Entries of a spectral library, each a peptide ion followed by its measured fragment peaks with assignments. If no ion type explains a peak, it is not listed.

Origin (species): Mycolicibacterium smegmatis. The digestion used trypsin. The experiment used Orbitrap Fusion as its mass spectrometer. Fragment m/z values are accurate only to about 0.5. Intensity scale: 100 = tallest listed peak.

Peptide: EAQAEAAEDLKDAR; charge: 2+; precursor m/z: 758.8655
173.04  14 <a2+>
175.17  15 <y1+>
183.02  25 <b2-H2O+>
201.12  21 <b2+>
246.19  98 <y2+>
311.21  75 <b3-H2O+>
329.16  56 <b3+>
361.20  14 <y3+>
382.22  22 <b4-H2O+>
400.15  15 <b4+>
494.76  16 <y9++>
511.10  12 <b5-H2O+>
559.43  13 <y10++>
582.30  11 <b6-H2O+>
594.88  16 <y11++>
602.37  33 <y5+>
717.47  25 <y6+>
749.72  13 <parent-H2O++>
846.45  37 <y7+>
847.47  10 <y7+ M+1>
917.50  66 <y8+>
918.54  16 <y8+ M+1>
988.51  100 <y9+>
989.47  24 <y9+ M+1>
1099.61  12 <y10-H2O+>
1117.57  64 <y10+>
1118.64  21 <y10+ M+1>
1188.64  60 <y11+>
1189.62  21 <y11+ M+1>
Match probability: 99%

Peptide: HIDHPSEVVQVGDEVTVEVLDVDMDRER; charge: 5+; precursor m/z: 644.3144
157.16  29 <y1-H2O+>
175.11  66 <y1+>
353.74  52 <y5++>
408.60  86 <b7++>
458.15  100 <b8++>
503.30  38 <b4+>
507.81  68 <b9++>
571.76  36 <b10++>
574.84  29 <y9++>
624.58  40 <y10++>
688.90  67 <y11++>
738.46  41 <y12++>
788.93  52 <y13++>
816.33  28 <b7+>
915.56  33 <b8+>
1014.58  26 <b9+>
Match probability: 99%

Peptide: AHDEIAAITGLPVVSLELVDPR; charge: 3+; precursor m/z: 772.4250
175.11  6 <y1+>
209.17  3 <b2+>
255.15  4 <y2-NH3+>
272.20  100 <y2+>
296.20  5 <a3+>
354.82  3 <b7++>
411.27  3 <b8++>
566.36  5 <b5+>
595.43  3 <b12++>
599.36  4 <y5+>
637.28  10 <b6+>
638.31  5 <b6+ M+1>
708.32  20 <b7+>
709.35  10 <b7+ M+1>
728.38  6 <y6+>
729.32  3 <y6+ M+1>
821.42  9 <b8+>
822.47  4 <b8+ M+1>
841.50  4 <y7+>
928.52  9 <y8+>
929.50  5 <y8+ M+1>
961.51  5 <b10-H2O+>
962.46  4 <b10-H2O+ M+1>
979.45  11 <b10+>
980.49  6 <b10+ M+1>
1027.54  7 <y9+>
1092.60  9 <b11+>
1093.59  6 <b11+ M+1>
1223.70  12 <y11+>
1224.73  11 <y11+ M+1>
Match probability: 99%

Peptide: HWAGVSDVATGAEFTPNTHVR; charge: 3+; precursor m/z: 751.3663
157.12  17 <y1-H2O+>
159.08  33 <W immonium>
175.16  49 <y1+>
296.18  21 <a2+>
324.19  30 <b2+>
362.35  34 <y6++>
426.62  18 <b8++>
462.39  18 <b9++>
503.96  21 <b10-H2O++>
512.45  16 <y4+>
532.52  35 <b11-H2O++>
551.28  25 <b5+>
723.47  100 <y6+>
724.43  45 <y6+ M+1>
753.39  63 <b7+>
754.45  32 <b7+ M+1>
824.44  45 <y7+>
825.43  28 <y7+ M+1>
852.48  27 <b8+>
923.51  21 <b9+>
971.58  46 <y8+>
972.56  26 <y8+ M+1>
1006.54  17 <b10-H2O+>
1100.62  27 <y9+>
1228.69  18 <y11+>
Match probability: 99%